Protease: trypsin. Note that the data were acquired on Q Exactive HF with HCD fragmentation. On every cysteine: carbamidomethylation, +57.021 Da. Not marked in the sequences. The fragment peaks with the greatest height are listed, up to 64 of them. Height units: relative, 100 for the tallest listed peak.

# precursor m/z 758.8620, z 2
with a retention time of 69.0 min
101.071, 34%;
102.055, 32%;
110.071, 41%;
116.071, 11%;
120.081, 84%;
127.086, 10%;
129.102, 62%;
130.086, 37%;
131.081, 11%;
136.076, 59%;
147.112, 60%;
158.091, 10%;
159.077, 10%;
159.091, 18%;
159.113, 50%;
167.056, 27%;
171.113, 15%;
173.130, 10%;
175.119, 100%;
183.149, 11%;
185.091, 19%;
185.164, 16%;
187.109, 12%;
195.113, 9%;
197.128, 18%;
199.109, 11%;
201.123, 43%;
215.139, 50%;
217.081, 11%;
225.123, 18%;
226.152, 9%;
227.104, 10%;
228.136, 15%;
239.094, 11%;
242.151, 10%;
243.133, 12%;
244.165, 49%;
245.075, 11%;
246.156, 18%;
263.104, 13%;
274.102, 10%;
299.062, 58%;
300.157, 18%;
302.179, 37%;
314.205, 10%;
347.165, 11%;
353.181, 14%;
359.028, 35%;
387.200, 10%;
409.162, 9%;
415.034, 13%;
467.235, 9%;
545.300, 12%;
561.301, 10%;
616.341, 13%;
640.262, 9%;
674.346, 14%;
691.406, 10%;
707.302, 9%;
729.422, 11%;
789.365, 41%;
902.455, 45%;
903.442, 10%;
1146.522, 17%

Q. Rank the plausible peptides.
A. {"ELQDEIDEVVGDR": "99%"}

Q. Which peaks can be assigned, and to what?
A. {"101.071": "Imm-Q", "102.055": "a(1)", "158.091": "y(1)-NH3", "175.119": "y(1)", "215.139": "a(2)", "225.123": "b(2)-H2O", "243.133": "b(2)", "347.165": "y(3)", "353.181": "b(3)-H2O", "545.300": "y(5)", "674.346": "y(6)", "789.365": "y(7)", "902.455": "y(8)", "1146.522": "y(10)"}

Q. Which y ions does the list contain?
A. y1, y3, y5, y6, y7, y8 and y10.

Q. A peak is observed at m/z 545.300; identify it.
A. It is y(5) at m/z 545.300: the last 5 residues (VVGDR), charge 1+.

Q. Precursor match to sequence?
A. The calculated value is m/z 758.8599, and the resulting error is +2.7 ppm.